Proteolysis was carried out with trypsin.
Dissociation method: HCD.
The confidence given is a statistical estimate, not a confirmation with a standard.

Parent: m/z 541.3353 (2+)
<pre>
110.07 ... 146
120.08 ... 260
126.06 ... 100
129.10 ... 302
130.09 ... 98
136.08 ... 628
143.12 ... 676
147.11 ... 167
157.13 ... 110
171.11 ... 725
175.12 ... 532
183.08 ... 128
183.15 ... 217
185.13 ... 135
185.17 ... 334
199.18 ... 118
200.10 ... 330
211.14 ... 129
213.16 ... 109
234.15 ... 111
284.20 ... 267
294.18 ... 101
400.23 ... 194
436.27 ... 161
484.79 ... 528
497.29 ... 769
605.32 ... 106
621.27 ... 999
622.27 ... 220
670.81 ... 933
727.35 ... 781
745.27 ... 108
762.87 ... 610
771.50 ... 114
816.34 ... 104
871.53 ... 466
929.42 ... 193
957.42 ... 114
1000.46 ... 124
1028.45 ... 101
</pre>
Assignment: IPPTLVNLSK (fairly high)
Intensity explained: 18%; Backbone bonds with an ion: 4 of 9; Neutral mass: 1080.656 Da; Residues whose order the peaks leave open: P3-L8
What each peak is:
<pre>
110.07 ... 146 <?>
120.08 ... 260 <?>
126.06 ... 100 <?>
129.10 ... 302 <y1-H2O>
130.09 ... 98 <y1-NH3>
136.08 ... 628 <?>
143.12 ... 676 <?>
147.11 ... 167 <y1>
157.13 ... 110 <?>
171.11 ... 725 <?>
175.12 ... 532 <?>
183.08 ... 128 <?>
183.15 ... 217 <a2>
185.13 ... 135 <?>
185.17 ... 334 <?>
199.18 ... 118 <?>
200.10 ... 330 <?>
211.14 ... 129 <b2>
213.16 ... 109 <?>
234.15 ... 111 <y2>
284.20 ... 267 <?>
294.18 ... 101 <?>
400.23 ... 194 <?>
436.27 ... 161 <y8^2>
484.79 ... 528 <y9^2>
497.29 ... 769 <?>
605.32 ... 106 <?>
621.27 ... 999 <?>
622.27 ... 220 <?>
670.81 ... 933 <?>
727.35 ... 781 <?>
745.27 ... 108 <?>
762.87 ... 610 <?>
771.50 ... 114 <?>
816.34 ... 104 <?>
871.53 ... 466 <y8>
929.42 ... 193 <?>
957.42 ... 114 <?>
1000.46 ... 124 <?>
1028.45 ... 101 <?>
</pre>